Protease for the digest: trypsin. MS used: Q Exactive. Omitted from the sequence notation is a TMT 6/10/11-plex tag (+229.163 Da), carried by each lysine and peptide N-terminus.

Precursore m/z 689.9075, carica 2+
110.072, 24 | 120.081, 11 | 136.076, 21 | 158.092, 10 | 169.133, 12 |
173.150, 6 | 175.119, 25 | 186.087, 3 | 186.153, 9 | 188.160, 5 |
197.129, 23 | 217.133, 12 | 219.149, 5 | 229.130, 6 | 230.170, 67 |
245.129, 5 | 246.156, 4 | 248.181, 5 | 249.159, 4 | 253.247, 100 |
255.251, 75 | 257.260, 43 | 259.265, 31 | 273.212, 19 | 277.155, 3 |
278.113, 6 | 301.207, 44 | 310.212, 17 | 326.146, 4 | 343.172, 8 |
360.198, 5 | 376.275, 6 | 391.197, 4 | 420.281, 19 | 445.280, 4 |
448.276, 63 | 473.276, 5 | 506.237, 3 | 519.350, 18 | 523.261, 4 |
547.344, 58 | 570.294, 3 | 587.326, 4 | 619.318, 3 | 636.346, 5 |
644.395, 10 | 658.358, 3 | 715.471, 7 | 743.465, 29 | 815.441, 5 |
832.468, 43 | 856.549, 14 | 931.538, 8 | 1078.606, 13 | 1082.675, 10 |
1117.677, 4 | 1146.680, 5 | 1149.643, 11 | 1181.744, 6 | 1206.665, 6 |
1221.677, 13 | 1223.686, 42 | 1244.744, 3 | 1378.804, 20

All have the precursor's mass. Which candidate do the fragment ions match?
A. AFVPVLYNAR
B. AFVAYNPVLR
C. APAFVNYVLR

The answer is AFVPVLYNAR, option A. How many b and y ions does each candidate match? 14 for A, 7 for B and 3 for C.

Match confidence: 99%
Peak labels: whole tag 230.170 | b2 448.276 | b3 547.344 | b1 301.207 | y7 832.468 | b5 743.465 | y1 175.119 | internal VP 197.129 | imm. Y 136.076 | prec 1378.804 | a1 273.212 | a2 420.281 | a3 519.350 | internal PVL 310.212 | b6 856.549 | y9 1078.606 | internal VP-CO 169.133 | imm. F 120.081 | b4 644.395 | y1-NH3 158.092 | y3-NH3 343.172 | y8 931.538 | a5 715.471 | internal YN 278.113 | y2-NH3 229.130 | internal PVLY 473.276 | y3 360.198 | y5 636.346 | y7-NH3 815.441 | y2 246.156 | internal LYN 391.197 | internal LY-CO 249.159 | y4 523.261 | internal PVLYNA 658.358 | y4-NH3 506.237 | internal LY 277.155 | internal NA 186.087 | y5-NH3 619.318